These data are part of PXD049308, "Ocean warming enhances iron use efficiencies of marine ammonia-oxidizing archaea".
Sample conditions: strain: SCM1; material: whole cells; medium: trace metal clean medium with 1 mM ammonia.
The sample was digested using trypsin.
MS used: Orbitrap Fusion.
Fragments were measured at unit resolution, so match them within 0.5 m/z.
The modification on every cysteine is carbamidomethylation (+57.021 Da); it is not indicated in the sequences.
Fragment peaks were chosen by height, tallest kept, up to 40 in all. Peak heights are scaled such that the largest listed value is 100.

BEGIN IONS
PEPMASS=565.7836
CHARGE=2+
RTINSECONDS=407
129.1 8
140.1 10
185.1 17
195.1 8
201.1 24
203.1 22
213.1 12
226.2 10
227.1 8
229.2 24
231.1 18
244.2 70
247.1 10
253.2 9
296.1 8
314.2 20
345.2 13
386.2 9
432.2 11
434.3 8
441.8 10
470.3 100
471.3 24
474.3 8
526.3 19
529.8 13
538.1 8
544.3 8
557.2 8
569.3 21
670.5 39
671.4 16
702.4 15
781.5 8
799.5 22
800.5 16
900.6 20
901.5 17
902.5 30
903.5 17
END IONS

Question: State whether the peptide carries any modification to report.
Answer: No, there is none to report.

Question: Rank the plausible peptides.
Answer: ETTETVPEPK
ID confidence: 99%
Alternatives: none close

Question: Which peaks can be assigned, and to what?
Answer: {"129.1": "y1-H2O", "203.1": "a2", "213.1": "b2-H2O", "226.2": "y2-H2O", "231.1": "b2", "244.2": "y2", "314.2": "b3-H2O", "470.3": "y4", "471.3": "y4 M+1", "544.3": "b5-H2O", "569.3": "y5", "670.5": "y6", "671.4": "y6 M+1", "781.5": "y7-H2O", "799.5": "y7", "900.6": "y8"}

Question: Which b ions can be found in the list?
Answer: b2.